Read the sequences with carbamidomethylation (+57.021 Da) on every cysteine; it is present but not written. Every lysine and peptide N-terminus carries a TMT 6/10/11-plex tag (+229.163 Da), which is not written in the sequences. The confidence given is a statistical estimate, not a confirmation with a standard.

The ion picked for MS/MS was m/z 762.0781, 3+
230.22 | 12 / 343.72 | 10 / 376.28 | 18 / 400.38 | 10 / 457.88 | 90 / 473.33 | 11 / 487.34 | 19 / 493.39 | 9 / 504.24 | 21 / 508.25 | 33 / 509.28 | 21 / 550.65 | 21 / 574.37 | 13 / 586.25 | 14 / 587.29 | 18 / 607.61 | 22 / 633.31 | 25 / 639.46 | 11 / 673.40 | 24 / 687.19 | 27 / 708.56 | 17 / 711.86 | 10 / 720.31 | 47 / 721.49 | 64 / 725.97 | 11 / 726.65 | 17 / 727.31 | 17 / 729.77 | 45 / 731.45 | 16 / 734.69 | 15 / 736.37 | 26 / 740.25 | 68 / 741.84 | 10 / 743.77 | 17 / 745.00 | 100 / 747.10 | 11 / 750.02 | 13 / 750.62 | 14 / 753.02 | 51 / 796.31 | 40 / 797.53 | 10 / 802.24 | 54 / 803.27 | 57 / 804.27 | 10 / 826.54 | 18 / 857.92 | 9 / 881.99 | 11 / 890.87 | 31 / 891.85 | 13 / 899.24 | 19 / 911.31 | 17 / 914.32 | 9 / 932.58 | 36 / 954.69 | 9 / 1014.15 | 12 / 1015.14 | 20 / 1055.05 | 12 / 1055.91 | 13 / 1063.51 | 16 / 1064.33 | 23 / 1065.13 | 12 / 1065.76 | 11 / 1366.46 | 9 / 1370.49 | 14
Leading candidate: KVLDANNCDYEQK
Conf.: 99%
PTMs: only the fixed ones | Theoretical neutral mass: 2283.2138 Da | Mass error: -0.6 ppm | Intensity explained: 36% | Bond coverage: 12 of 12 | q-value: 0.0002 | Protein: Serine/threonine-protein kinase MARK1 (MARK1, Q9P0L2) | Location: 723-735 | Neutral mass: 2283.212 Da | Residues the ladder does not order: none
Ions assigned: 343.72 (b2^2+) | 376.28 (y1) | 400.38 (b3^2+) | 457.88 (b4^2+) | 487.34 (y2-17) | 493.39 (b5^2+) | 504.24 (y2) | 550.65 (b6^2+) | 587.29 (b1) | 607.61 (b7^2+) | 633.31 (y3) | 687.19 (b8^2+) | 743.77 (y10^2+) | 745.00 (b9^2+) | 796.31 (y4) | 826.54 (b10^2+) | 881.99 (b11-18^2+) | 890.87 (b11^2+) | 911.31 (y5) | 1370.49 (y9)

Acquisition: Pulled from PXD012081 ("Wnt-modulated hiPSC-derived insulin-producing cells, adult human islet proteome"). Sample from Homo sapiens. Recorded for this sample: run type: fraction series; material: hiPSC-derived pancreatic endocrine cells and adult pancreatic islets (mixed in TMT pool); extract: basic pH reversed-phase peptide fraction. Peptides were generated by digestion with trypsin. The measurements used Orbitrap Fusion as the mass spectrometer and CID for fragmentation. Low-resolution MS/MS; allow 0.5 m/z on fragment masses.